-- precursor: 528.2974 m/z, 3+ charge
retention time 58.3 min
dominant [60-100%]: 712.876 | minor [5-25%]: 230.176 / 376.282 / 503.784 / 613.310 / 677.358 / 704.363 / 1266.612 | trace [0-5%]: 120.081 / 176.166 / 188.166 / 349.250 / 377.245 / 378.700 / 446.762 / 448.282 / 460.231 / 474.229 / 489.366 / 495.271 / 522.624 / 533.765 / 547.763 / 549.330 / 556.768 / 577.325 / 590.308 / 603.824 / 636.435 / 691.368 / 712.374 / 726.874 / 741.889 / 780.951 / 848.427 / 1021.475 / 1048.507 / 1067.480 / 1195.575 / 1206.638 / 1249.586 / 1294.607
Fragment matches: no ion series assigned
Assignment: no peptide assigned
Measured neutral mass: 1581.870 Da

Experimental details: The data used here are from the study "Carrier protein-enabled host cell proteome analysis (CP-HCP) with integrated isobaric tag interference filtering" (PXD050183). The specimen is from Escherichia coli. Sample conditions: strain: DH5-alpha; material: cell lysate digest; medium: LB broth. Protease for the digest: trypsin. Run on Orbitrap Fusion, fragmented with HCD.